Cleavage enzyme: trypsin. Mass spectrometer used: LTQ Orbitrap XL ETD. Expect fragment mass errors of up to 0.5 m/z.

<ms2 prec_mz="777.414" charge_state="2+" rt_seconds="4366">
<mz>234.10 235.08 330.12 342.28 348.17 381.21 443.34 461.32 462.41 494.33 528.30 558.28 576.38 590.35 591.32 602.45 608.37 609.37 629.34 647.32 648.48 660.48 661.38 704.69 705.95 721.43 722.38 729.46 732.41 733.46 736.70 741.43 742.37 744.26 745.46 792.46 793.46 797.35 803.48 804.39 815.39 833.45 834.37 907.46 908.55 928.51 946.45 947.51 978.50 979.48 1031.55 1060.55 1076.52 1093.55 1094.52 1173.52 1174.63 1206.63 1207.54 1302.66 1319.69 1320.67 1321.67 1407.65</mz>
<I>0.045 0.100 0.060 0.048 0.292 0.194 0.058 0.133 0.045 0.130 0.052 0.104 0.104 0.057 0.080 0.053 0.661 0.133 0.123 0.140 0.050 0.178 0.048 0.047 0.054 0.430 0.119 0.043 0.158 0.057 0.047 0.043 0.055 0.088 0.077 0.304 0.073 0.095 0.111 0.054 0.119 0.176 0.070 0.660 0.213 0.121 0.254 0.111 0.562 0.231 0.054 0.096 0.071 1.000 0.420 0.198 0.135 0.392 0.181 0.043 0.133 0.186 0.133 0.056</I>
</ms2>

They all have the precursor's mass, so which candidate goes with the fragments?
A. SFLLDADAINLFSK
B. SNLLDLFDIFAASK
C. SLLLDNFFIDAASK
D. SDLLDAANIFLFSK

Answer: A
Compare the matched b and y ions: 24 for A, 6 for B, 5 for C and 8 for D.

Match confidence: 99%
Interpreted peaks: 234.10 -> y(2), 381.21 -> y(3), 494.33 -> y(4), 608.37 -> y(5), 721.43 -> y(6), 792.46 -> y(7), 907.46 -> y(8), 978.50 -> y(9), 1093.55 -> y(10), 1206.63 -> y(11), 1319.69 -> y(12), 660.48 -> y(12)^2+, 235.08 -> b(2), 348.17 -> b(3), 461.32 -> b(4), 576.38 -> b(5), 647.32 -> b(6), 833.45 -> b(8), 946.45 -> b(9), 1060.55 -> b(10), 1173.52 -> b(11), 1320.67 -> b(12), 1407.65 -> b(13), 590.35 -> y(5)-H2O, 591.32 -> y(5)-NH3, 1076.52 -> y(10)-NH3, 330.12 -> b(3)-H2O, 443.34 -> b(4)-H2O, 558.28 -> b(5)-H2O, 629.34 -> b(6)-H2O, 744.26 -> b(7)-H2O, 815.39 -> b(8)-H2O, 928.51 -> b(9)-H2O, 462.41 -> b(4) isotope, 609.37 -> y(5) isotope, 648.48 -> b(6) isotope, 722.38 -> y(6) isotope, 793.46 -> y(7) isotope, 834.37 -> b(8) isotope, 908.55 -> y(8) isotope, 947.51 -> b(9) isotope, 979.48 -> y(9) isotope, 1094.52 -> y(10) isotope, 1174.63 -> b(11) isotope, 1207.54 -> y(11) isotope, 1321.67 -> b(12) isotope